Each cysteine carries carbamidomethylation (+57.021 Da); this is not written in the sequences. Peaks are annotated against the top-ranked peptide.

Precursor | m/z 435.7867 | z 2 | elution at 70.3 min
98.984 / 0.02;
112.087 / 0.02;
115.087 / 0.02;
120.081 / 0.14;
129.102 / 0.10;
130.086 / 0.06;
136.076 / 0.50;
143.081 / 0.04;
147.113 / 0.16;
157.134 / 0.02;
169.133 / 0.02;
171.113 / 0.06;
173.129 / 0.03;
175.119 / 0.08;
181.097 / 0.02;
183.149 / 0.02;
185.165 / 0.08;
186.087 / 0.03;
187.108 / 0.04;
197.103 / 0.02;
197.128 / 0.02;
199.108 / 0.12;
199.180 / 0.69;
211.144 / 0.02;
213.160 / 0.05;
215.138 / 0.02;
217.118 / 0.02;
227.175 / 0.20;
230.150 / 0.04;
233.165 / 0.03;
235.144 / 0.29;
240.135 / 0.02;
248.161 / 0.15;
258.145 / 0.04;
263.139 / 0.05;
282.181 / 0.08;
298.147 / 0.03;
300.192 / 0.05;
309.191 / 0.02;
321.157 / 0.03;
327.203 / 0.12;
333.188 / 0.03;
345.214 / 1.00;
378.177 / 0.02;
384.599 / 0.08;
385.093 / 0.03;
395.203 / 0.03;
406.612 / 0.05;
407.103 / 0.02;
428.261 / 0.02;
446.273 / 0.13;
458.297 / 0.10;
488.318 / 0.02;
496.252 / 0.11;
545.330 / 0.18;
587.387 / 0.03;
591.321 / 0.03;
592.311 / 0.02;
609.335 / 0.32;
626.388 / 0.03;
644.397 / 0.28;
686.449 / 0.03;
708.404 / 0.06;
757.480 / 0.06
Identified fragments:
147.11: y1 +K
248.16: y2 +T
345.21: y3 +P
458.30: y4 +L
545.33: y5 +S
644.40: y6 +V
757.48: y7 +L
227.18: b2 +LL
129.10: y1-H2O
130.09: y1-NH3
230.15: y2-H2O
327.20: y3-H2O
626.39: y6-H2O
199.18: a2
171.11: int(PT-CO)
181.10: int(PT-H2O)
183.15: int(LP-CO)
185.17: int(LV-CO)
187.11: int(VS)
199.11: int(PT)
211.14: int(LP)
213.16: int(LV)
282.18: int(LVS-H2O)
300.19: int(LVS)
Rank 1: LLVSLPTK - near certain, 99%
PTMs: none
Bonds covered: 7 of 7
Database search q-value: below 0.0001
Protein match: Arf-GAP with Rho-GAP domain, ANK repeat and PH domain-containing protein 1 (ARAP1, Q96P48)
Location: 167-174
Species: Homo sapiens
Neutral mass: 869.559 Da
Order taken from the database: none

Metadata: The sample was taken from Homo sapiens. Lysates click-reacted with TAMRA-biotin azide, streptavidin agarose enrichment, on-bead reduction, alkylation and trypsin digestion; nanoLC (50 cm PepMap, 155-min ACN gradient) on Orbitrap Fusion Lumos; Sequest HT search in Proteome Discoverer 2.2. The sample: strain: OSU-CLL; material: cells; treatment: alkyne-tagged analog 19; time: 2 h; extract: click-chemistry biotin azide streptavidin pull-down, tryptic digest. The proteins were cleaved with trypsin. Acquisition: HCD on Orbitrap Fusion Lumos.